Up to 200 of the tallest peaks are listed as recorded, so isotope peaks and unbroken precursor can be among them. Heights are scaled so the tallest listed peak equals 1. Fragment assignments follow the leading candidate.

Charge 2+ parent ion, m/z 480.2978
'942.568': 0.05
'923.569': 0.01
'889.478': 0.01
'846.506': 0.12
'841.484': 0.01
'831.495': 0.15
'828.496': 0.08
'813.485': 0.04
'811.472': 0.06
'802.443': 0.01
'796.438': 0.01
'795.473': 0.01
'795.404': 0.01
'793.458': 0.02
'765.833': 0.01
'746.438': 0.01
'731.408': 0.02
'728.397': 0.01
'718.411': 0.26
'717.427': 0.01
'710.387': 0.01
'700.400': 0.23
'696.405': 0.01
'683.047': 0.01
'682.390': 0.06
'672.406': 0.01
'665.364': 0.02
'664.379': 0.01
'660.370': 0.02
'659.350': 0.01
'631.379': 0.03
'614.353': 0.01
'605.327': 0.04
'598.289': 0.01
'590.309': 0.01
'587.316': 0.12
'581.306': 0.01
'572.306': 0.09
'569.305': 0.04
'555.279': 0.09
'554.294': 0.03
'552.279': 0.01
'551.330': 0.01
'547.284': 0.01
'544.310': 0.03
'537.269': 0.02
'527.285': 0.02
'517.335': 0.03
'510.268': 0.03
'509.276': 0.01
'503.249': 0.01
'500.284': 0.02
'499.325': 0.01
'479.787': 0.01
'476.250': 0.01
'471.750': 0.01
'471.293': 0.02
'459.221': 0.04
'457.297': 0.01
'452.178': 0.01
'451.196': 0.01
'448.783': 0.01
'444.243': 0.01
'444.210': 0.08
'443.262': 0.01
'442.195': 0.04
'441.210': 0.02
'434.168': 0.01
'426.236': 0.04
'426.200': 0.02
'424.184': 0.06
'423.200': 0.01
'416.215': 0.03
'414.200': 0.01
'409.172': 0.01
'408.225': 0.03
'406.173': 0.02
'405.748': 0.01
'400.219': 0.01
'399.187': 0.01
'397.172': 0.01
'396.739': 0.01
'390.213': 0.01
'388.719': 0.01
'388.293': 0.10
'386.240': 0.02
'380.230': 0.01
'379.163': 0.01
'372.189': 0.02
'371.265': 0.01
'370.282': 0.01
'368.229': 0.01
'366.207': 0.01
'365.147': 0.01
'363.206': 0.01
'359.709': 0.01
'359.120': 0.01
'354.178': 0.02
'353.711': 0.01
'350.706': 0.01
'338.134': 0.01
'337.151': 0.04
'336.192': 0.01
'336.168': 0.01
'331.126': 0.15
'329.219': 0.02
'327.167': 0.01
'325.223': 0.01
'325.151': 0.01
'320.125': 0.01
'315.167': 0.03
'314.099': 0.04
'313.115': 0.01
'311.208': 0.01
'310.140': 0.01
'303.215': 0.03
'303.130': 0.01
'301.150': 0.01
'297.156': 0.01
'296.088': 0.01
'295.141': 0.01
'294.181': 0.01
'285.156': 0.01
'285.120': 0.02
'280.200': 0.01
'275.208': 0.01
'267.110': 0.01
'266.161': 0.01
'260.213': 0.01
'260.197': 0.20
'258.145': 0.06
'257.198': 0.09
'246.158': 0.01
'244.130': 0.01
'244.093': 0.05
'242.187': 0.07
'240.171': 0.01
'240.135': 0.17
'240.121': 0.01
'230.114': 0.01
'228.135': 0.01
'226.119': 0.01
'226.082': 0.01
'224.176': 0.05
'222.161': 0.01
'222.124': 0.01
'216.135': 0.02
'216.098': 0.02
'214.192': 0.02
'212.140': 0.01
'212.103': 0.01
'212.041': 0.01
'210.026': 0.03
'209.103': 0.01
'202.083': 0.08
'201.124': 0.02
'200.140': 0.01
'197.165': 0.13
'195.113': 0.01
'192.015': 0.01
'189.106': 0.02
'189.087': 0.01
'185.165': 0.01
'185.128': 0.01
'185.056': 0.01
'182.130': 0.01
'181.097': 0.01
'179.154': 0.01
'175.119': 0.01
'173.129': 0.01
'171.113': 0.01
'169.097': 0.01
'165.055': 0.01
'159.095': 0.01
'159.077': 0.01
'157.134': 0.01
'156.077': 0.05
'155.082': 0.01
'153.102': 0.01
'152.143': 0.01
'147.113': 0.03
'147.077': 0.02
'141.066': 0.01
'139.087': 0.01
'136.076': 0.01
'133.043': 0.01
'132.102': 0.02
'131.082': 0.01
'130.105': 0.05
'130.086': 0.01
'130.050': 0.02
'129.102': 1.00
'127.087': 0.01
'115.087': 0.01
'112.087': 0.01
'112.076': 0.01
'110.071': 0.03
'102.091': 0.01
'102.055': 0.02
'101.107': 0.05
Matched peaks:
y1+ +L: 132.102
y2+ +K: 260.197
y3+ +K: 388.293
y4+ +E: 517.335
y5+ +N: 631.379
y6+ +S: 718.411
y6++: 359.709
y7+ +L: 831.495
b2+ +KL: 242.187
b3+ +S: 329.219
b4+ +N: 443.262
b5+ +E: 572.306
b6+ +K: 700.400
b6++: 350.706
b7+ +K: 828.496
y3-H2O+: 370.282
y3-NH3+: 371.265
y4-H2O+: 499.325
y5-NH3+: 614.353
y7-H2O+: 813.485
b2-H2O+: 224.176
b3-H2O+: 311.208
b4-NH3+: 426.236
b5-H2O+: 554.294
b5-NH3+: 555.279
b6-H2O+: 682.390
b7-NH3+: 811.472
b7-H2O++: 405.748
a1+: 101.107
a2+: 214.192
a5+: 544.310
a6+: 672.406
precursor-H2O++: 471.293
int(LSN-H2O): 297.156
int(SNE-H2O): 313.115
int(LSN): 315.167
int(SNE): 331.126
int(NEK-H2O): 354.178
int(EKK-H2O): 368.229
int(NEK): 372.189
int(EKK): 386.240
int(LSNE): 444.210
int(SNEK): 459.221
int(NEKK): 500.284
Imm-E: 102.055
Matches:
#1 KLSNEKKL - very strong, 99%
Modifications: none | Elemental formula: C42H78N12O13 | Theoretical neutral mass: 958.5811 Da | Backbone bonds with an ion: 7 of 7 | Species: Caenorhabditis elegans | Observed mass: 958.581 Da

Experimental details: Source species: Caenorhabditis elegans. Sample details: strain: syp-4::ha(ie29); gfp::cosa-1(meIs8); genotype: HA-tagged SYP-4, GFP-tagged COSA-1; material: meiotic nuclei from germline; time: young adult (48 hours after L1); medium: peptone-enriched nematode growth medium with E. coli OP50; treatment: bait: anti-HA antibody (SYP-4::HA); extract: anti-HA immunoprecipitation, in-gel digestion. Protease for the digest: chymotrypsin.